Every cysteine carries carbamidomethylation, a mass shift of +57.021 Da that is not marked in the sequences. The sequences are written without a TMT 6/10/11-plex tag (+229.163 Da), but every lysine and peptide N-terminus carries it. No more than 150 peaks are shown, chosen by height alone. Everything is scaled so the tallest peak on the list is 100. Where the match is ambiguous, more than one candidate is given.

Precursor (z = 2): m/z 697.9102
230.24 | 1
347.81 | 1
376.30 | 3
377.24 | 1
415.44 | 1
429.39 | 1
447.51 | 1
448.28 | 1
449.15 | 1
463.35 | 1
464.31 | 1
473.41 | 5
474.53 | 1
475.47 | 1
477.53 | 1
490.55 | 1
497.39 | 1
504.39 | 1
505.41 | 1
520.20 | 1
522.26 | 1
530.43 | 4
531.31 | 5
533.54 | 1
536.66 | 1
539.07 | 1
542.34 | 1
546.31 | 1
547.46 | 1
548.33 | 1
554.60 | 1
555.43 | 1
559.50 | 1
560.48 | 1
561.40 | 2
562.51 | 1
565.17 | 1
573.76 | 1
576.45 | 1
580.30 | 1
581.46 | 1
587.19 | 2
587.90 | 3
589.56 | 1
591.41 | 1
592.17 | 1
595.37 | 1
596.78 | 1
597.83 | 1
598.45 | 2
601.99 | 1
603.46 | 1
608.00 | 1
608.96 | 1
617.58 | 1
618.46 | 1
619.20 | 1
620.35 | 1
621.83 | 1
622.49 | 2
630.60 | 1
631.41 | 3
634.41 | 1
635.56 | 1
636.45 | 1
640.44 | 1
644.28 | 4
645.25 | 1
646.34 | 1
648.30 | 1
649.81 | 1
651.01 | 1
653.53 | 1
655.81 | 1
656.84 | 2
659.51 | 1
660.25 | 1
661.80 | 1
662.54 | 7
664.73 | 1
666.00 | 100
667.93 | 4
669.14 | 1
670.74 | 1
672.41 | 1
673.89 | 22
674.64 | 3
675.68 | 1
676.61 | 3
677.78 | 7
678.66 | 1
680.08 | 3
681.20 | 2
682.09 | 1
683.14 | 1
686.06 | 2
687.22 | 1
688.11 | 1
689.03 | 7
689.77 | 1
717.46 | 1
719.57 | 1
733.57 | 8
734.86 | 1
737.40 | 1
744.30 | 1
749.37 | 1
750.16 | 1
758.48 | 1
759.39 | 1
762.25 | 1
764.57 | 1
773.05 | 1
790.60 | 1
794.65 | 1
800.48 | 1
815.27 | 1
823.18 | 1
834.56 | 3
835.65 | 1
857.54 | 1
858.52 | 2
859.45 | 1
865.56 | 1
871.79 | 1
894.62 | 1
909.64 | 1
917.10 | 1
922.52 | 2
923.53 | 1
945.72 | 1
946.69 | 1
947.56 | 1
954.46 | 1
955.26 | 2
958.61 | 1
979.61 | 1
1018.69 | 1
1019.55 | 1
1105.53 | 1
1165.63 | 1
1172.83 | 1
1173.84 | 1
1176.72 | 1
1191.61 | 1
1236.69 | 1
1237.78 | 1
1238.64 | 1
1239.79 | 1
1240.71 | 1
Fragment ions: y1 at 376.30; y2 at 473.41; y4 at 733.57; y5 at 834.56; b3 at 561.40; b4 at 662.54; b4-18 at 644.28; precursor-18(2+) at 689.03; y2 13C at 474.53; b3 13C at 562.51; b4-18 13C at 645.25; y5 13C at 835.65
Sequence: M[+15.9949]ALTPYPK, 90%
Elemental formula: C59[13C]8H109N11[15N]2O16S; Calculated mass: 1393.8045 Da; Mass error: +1.0 ppm; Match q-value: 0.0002; Measured neutral mass: 1393.806 Da; Order taken from the database: M1-L3, P5-Y6

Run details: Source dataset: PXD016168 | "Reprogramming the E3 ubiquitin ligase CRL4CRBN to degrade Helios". Source species: Homo sapiens. The sample: run type: fraction series; strain: Jurkat; material: cells; health: T-cell acute lymphoblastic leukemia cell line; time: 4 hours; tmt channels: vehicle (DMSO) x3, ALV1 1 µM, ALV2 1 µM; fraction: 19. Proteins were cut into peptides with trypsin. Spectra from Orbitrap Fusion Lumos, fragmentation method CID. The fragment scans are low resolution (about ±0.5 m/z).